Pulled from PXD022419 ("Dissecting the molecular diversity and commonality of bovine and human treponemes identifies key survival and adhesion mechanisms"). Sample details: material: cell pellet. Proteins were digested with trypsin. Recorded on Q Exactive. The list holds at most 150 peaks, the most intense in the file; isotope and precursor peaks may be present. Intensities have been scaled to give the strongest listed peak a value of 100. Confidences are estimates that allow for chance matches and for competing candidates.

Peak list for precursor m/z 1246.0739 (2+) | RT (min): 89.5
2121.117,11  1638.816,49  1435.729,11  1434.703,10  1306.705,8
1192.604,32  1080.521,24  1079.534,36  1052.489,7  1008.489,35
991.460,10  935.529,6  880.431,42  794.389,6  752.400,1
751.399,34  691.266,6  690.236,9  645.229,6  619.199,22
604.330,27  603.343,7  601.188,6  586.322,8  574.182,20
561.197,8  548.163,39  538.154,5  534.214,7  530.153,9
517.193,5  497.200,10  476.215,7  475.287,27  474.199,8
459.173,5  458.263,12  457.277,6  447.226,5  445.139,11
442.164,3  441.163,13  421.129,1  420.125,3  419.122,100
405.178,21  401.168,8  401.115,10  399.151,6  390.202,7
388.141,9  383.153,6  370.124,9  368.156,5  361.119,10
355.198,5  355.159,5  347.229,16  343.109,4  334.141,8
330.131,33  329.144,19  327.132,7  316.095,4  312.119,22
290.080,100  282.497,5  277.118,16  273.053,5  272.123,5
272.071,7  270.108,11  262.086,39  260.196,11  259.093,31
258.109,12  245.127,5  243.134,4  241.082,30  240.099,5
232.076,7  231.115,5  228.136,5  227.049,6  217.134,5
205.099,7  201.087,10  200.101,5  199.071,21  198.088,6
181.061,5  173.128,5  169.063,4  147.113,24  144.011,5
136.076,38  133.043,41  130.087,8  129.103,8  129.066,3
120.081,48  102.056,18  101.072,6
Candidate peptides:
1) C[Carbamidomethyl]EEEAAYGFELLAQEFEQSIK [0.99]
Molecular formula: C110H163N25O39S
Monoisotopic mass: 2490.1261 Da
Precursor error: +2.9 ppm
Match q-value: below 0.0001
From protein: 2-hydroxyacyl-CoA dehydratase subunit D (fldB, A0A0B7GS50)
Position in protein: 239-259
Neutral mass: 2490.133 Da
Order not fixed by the main ion series: C1-E2, G8-L11
Marked peaks:
419.122,b3
290.080,b2
1638.816,y14
120.081,immonium F
880.431,y7
133.043,a1
262.086,a2
548.163,b4
136.076,immonium Y
1079.534,y9
1008.489,y8
751.399,y6
330.131,internal EEA
1192.604,y10
259.093,internal EE
241.082,internal EE-H2O
475.287,y4
604.330,y5
147.113,y1
312.119,internal EEA-H2O
619.199,b5
405.178,internal QEF
329.144,internal AQE
102.056,immonium E
277.118,internal FE
347.229,y3
258.109,internal QE
458.263,y4-NH3
260.196,y2
201.087,internal EA
497.200,internal YGFE
991.460,y8-NH3
401.115,b3-H2O
690.236,b6
530.153,b4-H2O
586.322,y5-H2O
129.103,y1-H2O
130.087,y1-NH3
334.141,internal GFE
401.168,internal EEAA
272.071,b2-H2O
390.202,internal FEL
476.215,internal AQEF
534.214,internal QEFE
457.277,y4-H2O
601.188,b5-H2O
101.072,immonium Q
272.123,internal EAA
459.173,internal EEEA
200.101,internal AQ
240.099,internal QE-H2O
243.134,internal EL
420.125,b3 M+1
421.129,b3 M+2
752.400,y6 M+1